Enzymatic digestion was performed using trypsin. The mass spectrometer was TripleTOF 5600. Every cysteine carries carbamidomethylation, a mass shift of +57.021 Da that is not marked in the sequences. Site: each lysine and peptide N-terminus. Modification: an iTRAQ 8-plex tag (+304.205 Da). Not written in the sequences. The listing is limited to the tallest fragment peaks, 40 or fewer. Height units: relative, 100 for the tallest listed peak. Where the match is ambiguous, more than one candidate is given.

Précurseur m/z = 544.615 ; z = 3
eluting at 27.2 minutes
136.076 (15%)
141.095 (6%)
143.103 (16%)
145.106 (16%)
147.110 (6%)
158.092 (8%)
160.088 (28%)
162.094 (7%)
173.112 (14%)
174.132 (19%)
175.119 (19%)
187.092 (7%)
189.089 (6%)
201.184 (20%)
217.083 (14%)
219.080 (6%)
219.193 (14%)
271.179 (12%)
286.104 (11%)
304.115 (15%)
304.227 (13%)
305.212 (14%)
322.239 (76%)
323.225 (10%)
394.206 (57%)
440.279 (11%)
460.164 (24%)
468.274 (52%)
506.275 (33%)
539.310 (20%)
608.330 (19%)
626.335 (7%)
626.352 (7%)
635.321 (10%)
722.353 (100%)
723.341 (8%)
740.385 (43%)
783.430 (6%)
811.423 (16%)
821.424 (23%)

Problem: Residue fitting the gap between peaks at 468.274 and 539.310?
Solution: The difference is 71.036, which corresponds to alanine (A), residue mass 71.037.

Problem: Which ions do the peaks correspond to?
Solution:
- 175.12: y1 +R
- 506.28: y4 +SMI
- 635.32: y5 +E
- 722.35: y6 +S
- 821.42: y7 +V
- 468.27: b1 +Y
- 539.31: b2 +A
- 626.35: b3 +S
- 740.39: b4 +N
- 811.42: b5 +A
- 158.09: y1-NH3
- 271.18: y2-NH3
- 608.33: b3-H2O
- 440.28: a1
- 783.43: a5
- 189.09: internal SE-CO
- 217.08: internal SE
- 219.08: internal SM
- 286.10: internal SES-H2O
- 304.12: internal SES
- 136.08: Imm-Y
- 305.21: tag ion

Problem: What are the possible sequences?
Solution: YASNAVSESMIR
Confidence: 0.99
Alternative assignments: none

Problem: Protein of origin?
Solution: Aspartyl aminopeptidase (Dnpep, Q9Z2W0), residues 379 to 390 (shared; other genes: 1).

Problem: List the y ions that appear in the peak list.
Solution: y1, y4, y5, y6 and y7.

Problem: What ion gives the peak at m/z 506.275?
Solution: At m/z 506.275 the ion is y4, which denotes the last 4 residues (SMIR), charge 1+.